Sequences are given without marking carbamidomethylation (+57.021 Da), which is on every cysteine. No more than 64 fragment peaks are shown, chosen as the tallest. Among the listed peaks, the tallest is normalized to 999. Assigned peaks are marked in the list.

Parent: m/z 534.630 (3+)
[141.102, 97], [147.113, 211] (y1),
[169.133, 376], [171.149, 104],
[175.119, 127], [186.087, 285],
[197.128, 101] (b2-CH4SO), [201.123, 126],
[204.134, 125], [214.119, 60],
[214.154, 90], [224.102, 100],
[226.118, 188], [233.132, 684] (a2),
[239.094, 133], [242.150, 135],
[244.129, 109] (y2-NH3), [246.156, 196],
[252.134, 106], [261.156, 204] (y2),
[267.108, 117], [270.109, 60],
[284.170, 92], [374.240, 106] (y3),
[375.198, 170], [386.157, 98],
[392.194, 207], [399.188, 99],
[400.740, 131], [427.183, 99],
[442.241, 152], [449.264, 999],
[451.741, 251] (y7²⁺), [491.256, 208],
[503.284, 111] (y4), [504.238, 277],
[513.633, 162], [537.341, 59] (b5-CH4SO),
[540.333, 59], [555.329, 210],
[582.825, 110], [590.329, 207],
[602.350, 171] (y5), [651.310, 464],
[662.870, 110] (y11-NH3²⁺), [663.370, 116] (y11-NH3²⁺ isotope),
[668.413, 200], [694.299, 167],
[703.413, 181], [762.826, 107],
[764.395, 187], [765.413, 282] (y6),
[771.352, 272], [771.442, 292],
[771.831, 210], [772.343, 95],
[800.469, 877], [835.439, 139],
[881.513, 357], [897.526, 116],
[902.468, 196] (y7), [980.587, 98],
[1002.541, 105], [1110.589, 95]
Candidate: M(ox)IQLVVHYVELNK, almost certain
Modifications: oxidation on M1; Chemical formula: C73H120N18O20S; Calculated monoisotopic mass: 1600.8647 Da; Share of listed intensity explained: 22%; Backbone bonds with an ion: 7 of 12; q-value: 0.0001; Observed mass: 1600.868 Da; Order not fixed by the main ion series: M1-V6

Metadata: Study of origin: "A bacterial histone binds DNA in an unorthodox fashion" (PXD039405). Sample details: organism: Bdellovibrio bacteriovorus; material: cells; extract: whole cell extract; method: Q Exactive, HCD, 120 min gradient. The protease here was trypsin. The fragments were produced by HCD.